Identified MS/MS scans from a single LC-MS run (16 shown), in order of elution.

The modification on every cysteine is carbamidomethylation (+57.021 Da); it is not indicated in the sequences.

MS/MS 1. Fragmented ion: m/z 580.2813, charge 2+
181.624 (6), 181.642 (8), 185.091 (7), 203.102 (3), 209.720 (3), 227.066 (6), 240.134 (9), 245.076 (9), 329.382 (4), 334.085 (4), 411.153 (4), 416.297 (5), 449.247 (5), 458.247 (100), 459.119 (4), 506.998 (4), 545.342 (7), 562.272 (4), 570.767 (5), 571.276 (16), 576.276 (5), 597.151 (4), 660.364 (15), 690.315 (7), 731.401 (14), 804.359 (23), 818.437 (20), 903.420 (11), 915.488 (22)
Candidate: EDPSADELRK (0.99)
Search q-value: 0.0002
Explained peaks:
mz,ion
185.091,int PS
227.066,b2-H2O
245.076,b2
411.153,b4-H2O
416.297,y3
449.247,y8-H2O(2+)
458.247,y8(2+)
545.342,y4
571.276,precursor-H2O(2+)
660.364,y5
731.401,y6
818.437,y7
915.488,y8

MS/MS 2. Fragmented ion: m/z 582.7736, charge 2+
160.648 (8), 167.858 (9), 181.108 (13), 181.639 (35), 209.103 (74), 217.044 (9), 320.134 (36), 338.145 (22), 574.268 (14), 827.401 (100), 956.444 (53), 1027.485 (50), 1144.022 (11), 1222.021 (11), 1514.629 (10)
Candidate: HAEPSGTFYR (0.85) / something unlisted (0.15)
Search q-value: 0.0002
Explained peaks:
mz,ion
181.108,a2
209.103,b2
320.134,b3-H2O
338.145,b3
827.401,y7
956.444,y8
1027.485,y9

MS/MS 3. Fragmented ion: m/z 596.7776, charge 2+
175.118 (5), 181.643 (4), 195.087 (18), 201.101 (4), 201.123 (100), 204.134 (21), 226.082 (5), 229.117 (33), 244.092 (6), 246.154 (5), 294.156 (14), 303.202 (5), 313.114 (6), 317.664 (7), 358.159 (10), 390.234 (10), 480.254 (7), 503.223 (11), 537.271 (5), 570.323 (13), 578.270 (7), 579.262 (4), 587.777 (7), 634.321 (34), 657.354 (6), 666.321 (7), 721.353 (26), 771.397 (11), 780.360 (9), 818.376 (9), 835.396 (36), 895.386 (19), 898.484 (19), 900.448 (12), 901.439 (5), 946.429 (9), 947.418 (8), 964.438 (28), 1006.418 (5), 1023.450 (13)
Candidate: DLENSPM[Oxidation]SVGK (0.99)
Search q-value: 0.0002
Explained peaks:
mz,ion
201.123,a2
204.134,y2
226.082,int EN-H2O
229.117,b2
244.092,int EN
303.202,y3
317.664,y6(2+)
358.159,b3
390.234,y4
537.271,y5
570.323,y6-CH4SO
587.777,precursor-H2O(2+)
634.321,y6
657.354,y7-CH4SO
721.353,y7
771.397,y8-CH4SO
818.376,y8-NH3
835.396,y8
946.429,y9-H2O
947.418,y9-NH3
964.438,y9

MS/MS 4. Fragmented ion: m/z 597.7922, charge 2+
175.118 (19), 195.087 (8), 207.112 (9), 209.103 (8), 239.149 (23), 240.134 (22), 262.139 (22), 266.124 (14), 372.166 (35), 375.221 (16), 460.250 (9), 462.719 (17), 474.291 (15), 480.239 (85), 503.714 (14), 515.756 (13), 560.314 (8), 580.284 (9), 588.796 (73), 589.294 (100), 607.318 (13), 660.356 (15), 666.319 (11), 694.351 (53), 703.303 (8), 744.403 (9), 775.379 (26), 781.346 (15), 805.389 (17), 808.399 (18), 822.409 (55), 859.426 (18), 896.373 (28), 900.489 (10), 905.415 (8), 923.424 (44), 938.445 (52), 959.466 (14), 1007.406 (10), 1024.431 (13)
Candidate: SAIDTM[Oxidation]NSIAR (0.85) / something unlisted (0.15)
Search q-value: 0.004
Explained peaks:
mz,ion
175.118,y1
560.314,y5
588.796,precursor-H2O(2+)
589.294,precursor-H2O(2+) isotope
744.403,y7-CH4SO
808.399,y7
859.426,y8-CH4SO
905.415,y8-H2O
923.424,y8

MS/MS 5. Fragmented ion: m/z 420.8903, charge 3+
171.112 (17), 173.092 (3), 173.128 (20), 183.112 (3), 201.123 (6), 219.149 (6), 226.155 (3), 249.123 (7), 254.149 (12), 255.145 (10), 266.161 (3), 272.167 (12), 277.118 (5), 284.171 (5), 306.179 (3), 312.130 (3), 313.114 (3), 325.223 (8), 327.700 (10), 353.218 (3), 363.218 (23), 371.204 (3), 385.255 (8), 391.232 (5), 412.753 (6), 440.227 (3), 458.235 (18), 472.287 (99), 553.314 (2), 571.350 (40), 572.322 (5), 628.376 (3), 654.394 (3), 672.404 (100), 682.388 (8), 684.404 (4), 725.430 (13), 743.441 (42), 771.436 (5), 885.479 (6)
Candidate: VFENSLISSHK (0.90)
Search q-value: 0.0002
Explained peaks:
mz,ion
219.149,a2
266.161,y2-H2O
284.171,y2
371.204,y3
440.227,y4-H2O
458.235,y4
553.314,y5-H2O
684.404,y6
771.436,y7
885.479,y8

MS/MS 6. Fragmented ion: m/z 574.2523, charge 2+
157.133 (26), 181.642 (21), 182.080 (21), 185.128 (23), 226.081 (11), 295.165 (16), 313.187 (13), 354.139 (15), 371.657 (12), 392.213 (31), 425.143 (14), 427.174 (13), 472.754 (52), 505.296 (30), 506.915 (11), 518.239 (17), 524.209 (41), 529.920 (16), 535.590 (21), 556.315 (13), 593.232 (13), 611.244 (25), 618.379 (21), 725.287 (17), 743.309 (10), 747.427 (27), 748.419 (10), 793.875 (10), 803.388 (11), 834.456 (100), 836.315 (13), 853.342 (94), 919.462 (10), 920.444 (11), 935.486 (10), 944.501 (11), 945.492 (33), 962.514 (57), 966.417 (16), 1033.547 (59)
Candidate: DHGDVSNQLY (0.99)
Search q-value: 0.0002
Explained peaks:
mz,ion
182.080,y1
295.165,y2
354.139,b7-H2O(2+)
425.143,b4
427.174,b8(2+)
524.209,b5
593.232,b6-H2O
611.244,b6
725.287,b7
836.315,b8-NH3
853.342,b8
966.417,b9

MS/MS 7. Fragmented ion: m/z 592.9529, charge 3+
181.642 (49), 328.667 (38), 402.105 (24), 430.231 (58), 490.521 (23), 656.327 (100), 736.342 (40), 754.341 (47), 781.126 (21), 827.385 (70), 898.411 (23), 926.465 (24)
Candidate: KDYIM[Oxidation]SPVGNPEGPEK (0.90)
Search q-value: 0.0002
Explained peaks:
mz,ion
328.667,y6(2+)
430.231,y4
656.327,y6
736.342,b6-H2O
754.341,b6
827.385,y8
926.465,y9

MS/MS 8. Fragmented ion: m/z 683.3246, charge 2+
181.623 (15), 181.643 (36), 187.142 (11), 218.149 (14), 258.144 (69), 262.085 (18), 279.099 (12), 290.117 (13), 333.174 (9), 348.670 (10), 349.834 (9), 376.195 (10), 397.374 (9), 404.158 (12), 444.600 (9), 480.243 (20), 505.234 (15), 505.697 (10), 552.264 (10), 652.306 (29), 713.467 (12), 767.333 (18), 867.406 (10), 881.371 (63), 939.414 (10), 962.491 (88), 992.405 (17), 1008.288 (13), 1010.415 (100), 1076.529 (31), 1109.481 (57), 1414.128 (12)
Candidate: AAM[Oxidation]NPANTVFDAK (0.90)
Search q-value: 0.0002
Explained peaks:
mz,ion
218.149,y2
290.117,b3
333.174,y3
404.158,b4
480.243,y4
962.491,y9
1076.529,y10

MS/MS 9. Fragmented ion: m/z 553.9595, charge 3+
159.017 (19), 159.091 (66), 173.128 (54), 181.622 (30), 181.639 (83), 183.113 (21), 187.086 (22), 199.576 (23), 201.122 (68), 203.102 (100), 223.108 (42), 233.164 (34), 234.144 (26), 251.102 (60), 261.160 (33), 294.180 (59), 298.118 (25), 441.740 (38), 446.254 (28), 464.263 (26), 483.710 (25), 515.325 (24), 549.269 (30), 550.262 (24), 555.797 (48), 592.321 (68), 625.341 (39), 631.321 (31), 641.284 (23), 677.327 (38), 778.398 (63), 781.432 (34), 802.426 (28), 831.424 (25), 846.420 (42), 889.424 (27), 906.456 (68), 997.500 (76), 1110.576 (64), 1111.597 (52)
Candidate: VTSYVIDTGVNINHK (0.90)
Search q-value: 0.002
Explained peaks:
mz,ion
173.128,a2
183.113,b2-H2O
201.122,b2
441.740,y8(2+)
555.797,y10(2+)
625.341,y5
778.398,b7
781.432,y7
997.500,y9
1110.576,y10

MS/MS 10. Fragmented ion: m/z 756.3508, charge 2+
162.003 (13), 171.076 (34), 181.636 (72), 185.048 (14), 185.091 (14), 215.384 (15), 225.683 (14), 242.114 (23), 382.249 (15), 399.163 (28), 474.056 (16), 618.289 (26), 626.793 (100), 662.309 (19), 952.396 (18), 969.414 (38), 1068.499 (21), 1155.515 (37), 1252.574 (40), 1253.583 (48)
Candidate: TSAPSVNDDLLHNE (0.90)
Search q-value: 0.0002
Explained peaks:
mz,ion
171.076,b2-H2O
185.091,int PS
242.114,b3-H2O
399.163,y3
618.289,y11-NH3(2+)
626.793,y11(2+)
662.309,y12(2+)
952.396,y8-NH3
969.414,y8
1068.499,y9
1155.515,y10
1252.574,y11
1253.583,y11 isotope

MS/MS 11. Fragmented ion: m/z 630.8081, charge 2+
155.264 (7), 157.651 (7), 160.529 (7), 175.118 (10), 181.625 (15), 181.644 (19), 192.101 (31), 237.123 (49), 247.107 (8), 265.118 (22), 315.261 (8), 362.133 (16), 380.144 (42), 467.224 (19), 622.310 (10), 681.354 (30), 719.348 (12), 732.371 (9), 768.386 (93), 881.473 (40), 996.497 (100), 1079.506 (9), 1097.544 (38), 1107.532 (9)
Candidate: YTDLSTIYER (0.99)
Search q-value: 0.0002
Explained peaks:
mz,ion
175.118,y1
237.123,a2
247.107,b2-H2O
265.118,b2
362.133,b3-H2O
380.144,b3
467.224,y3
681.354,y5
768.386,y6
881.473,y7
996.497,y8
1097.544,y9

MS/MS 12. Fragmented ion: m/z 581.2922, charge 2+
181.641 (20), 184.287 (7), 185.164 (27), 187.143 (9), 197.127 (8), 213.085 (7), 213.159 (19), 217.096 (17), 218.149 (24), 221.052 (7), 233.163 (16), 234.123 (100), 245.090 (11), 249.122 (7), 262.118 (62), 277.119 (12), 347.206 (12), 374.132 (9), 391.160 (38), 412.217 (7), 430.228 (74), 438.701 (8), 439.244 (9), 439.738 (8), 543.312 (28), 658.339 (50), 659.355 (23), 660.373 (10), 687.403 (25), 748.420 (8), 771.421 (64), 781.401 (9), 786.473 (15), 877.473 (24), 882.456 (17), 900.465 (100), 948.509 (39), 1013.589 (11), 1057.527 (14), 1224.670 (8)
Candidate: NFEIDLPDAK (0.99)
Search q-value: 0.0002
Explained peaks:
mz,ion
213.085,int PD
218.149,y2
234.123,a2
245.090,b2-NH3
249.122,int FE-CO
262.118,b2
277.119,int FE
374.132,b3-NH3
391.160,b3
412.217,y4-H2O
430.228,y4
543.312,y5
658.339,y6
771.421,y7
882.456,y8-H2O
900.465,y8

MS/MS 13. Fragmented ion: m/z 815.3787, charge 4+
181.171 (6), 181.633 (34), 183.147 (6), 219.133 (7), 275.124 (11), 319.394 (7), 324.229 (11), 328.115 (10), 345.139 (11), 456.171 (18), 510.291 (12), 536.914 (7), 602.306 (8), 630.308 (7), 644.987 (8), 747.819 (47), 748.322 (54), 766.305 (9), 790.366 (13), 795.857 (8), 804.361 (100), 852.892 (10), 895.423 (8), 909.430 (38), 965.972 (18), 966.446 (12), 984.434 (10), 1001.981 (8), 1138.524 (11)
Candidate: HHVVEPHDANDENLPLLADASPDDQFYIS (0.90)
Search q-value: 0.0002
Explained peaks:
mz,ion
219.133,y2
275.124,b2
324.229,int LPL
328.115,int PDD
345.139,int ADAS
456.171,int PDDQ
510.291,int PLLAD
602.306,b5
747.819,b13(2+)
748.322,b13(2+) isotope
766.305,int PDDQFY
804.361,b14(2+)
852.892,b15(2+)
909.430,b16(2+)
965.972,b17(2+)
984.434,y8

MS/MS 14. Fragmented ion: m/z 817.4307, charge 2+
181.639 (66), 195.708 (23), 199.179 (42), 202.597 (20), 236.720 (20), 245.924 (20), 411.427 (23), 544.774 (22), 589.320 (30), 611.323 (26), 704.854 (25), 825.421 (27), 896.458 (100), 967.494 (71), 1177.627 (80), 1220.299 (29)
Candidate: LLDDPLAAVDEHVAR (0.90)
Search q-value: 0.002
Explained peaks:
mz,ion
199.179,a2
589.320,y11(2+)
611.323,y5
825.421,y7
896.458,y8
967.494,y9
1177.627,y11

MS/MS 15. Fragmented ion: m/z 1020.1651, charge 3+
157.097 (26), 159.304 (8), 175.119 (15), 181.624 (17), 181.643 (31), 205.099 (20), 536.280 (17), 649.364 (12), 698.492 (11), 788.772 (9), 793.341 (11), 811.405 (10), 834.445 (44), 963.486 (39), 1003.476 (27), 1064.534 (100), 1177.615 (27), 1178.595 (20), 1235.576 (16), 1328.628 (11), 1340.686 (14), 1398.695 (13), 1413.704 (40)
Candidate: TMPNDDITHPIPDLTGYITEGQIFVDR (0.90)
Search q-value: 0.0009
Explained peaks:
mz,ion
175.119,y1
205.099,a2
536.280,y4
649.364,y5
834.445,y7
963.486,y8
1064.534,y9
1177.615,y10
1235.576,b11
1340.686,y11
1413.704,y25(2+)

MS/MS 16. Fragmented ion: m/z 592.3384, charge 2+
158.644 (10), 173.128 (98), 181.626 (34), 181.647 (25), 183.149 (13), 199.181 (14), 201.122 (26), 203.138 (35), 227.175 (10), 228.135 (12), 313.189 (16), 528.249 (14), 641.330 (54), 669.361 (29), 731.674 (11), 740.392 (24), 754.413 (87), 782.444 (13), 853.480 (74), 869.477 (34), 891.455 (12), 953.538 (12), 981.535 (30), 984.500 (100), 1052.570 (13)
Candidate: LPPGFEIVQAL (0.99)
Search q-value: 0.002
Explained peaks:
mz,ion
183.149,a2
203.138,y2
641.330,b6
754.413,b7
853.480,b8
953.538,a9
981.535,b9
1052.570,b10

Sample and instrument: The sample comes from Saccharomyces cerevisiae. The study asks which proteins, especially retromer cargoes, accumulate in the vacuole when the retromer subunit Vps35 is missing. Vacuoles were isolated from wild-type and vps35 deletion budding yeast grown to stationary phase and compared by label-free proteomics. Recorded for this sample: strain: BY4741; material: isolated vacuoles; genotype: wild type; time: stationary phase. Proteins were cut into peptides with trypsin. Fragmentation by HCD; spectra measured on Orbitrap Eclipse.